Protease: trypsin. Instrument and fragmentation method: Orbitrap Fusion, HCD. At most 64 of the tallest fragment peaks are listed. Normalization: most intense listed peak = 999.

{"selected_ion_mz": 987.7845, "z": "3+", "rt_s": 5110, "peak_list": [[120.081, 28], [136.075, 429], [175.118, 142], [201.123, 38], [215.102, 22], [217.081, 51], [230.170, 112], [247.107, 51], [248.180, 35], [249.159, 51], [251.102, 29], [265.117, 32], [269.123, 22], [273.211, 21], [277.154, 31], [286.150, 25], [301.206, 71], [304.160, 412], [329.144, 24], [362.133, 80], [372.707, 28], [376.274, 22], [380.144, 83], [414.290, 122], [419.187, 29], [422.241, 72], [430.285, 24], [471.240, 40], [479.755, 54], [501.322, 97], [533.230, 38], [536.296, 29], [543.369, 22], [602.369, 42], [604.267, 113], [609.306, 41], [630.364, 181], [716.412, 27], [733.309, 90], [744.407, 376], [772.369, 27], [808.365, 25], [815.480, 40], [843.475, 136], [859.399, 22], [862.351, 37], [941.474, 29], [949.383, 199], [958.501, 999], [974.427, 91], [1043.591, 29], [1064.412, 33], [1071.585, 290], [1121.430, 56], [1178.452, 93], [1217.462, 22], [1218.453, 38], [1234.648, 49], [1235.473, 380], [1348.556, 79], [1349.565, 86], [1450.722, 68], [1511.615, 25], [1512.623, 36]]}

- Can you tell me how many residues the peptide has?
  25 residues in total.

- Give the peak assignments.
  y1 = 175.118; y2 = 304.160; y3 = 419.187; y4 = 533.230; y5 = 604.267; y6 = 733.309; y7 = 862.351; y8 = 949.383; y9 = 1064.412; y10 = 1121.430; y11 = 1178.452; y12 = 1235.473; y13 = 1348.556; y14 = 1511.615; b1 = 301.206; b2 = 414.290; b3 = 501.322; b4 = 630.364; b5 = 744.407; b6 = 843.475; b7 = 958.501; b8 = 1071.585; b9 = 1234.648; b11 = 1450.722; y2-H2O = 286.150; y12-H2O = 1217.462; y12-NH3 = 1218.453; b7-NH3 = 941.474; a1 = 273.211; a4 = 602.369; a5 = 716.412; a6 = 815.480; a8 = 1043.591; LS internal = 201.123; VD internal = 215.102; SE internal = 217.081; YT-H2O internal = 247.107; IY-CO internal = 249.159; YT internal = 265.117; IY internal = 277.154; NVD internal = 329.144; YTD-H2O internal = 362.133; YTD internal = 380.144; imm Y = 136.075; intact tag = 230.170; y13 iso1 = 1349.565; y14 iso1 = 1512.623

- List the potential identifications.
  (tmt)-ALSENVDIYTDYIGGGDSEEANDER (almost certain, 99%)

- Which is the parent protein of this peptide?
  Cytoplasmic dynein 1 intermediate chain (sw, Q24246), residues 270 to 294 (not unique: other genes encoding it, 10).

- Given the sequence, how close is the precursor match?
  Error in ppm: -1.5 (calculated m/z 987.7860).